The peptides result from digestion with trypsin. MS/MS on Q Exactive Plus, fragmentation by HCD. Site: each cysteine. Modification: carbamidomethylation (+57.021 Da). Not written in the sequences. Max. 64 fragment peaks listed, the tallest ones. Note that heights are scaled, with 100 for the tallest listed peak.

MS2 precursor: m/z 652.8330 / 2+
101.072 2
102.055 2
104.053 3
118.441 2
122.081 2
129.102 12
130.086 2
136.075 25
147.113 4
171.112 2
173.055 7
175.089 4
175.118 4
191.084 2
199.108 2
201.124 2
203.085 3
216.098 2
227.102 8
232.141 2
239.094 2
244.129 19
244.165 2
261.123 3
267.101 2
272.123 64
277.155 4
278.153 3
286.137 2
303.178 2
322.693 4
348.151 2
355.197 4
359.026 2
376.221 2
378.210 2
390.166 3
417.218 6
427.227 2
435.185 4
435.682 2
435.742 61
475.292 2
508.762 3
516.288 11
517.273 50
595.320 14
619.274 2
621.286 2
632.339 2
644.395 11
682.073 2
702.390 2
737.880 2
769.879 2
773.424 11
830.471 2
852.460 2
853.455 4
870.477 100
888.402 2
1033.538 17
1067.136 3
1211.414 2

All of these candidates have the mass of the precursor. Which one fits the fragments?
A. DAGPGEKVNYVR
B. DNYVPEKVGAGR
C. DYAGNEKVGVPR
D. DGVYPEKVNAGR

Chosen: D (DGVYPEKVNAGR). Matched ions (b and y): 2 for A, 4 for B, 2 for C and 15 for D.

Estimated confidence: high
Explained peaks: 175.118 (y1), 232.141 (y2), 303.178 (y3), 417.218 (y4), 516.288 (y5), 322.693 (y6^2), 773.424 (y7), 870.477 (y8), 435.742 (y8^2), 1033.538 (y9), 517.273 (y9^2), 595.320 (y11^2), 173.055 (b2), 272.123 (b3), 435.185 (b4), 378.210 (y7-18^2), 852.460 (y8-18), 853.455 (y8-17), 427.227 (y8-17^2), 508.762 (y9-17^2), 244.129 (a3), 199.108 (PE-28 internal), 227.102 (PE internal), 261.123 (YP internal), 355.197 (PEK internal), 390.166 (YPE internal), 102.055 (Imm-E), 136.075 (Imm-Y)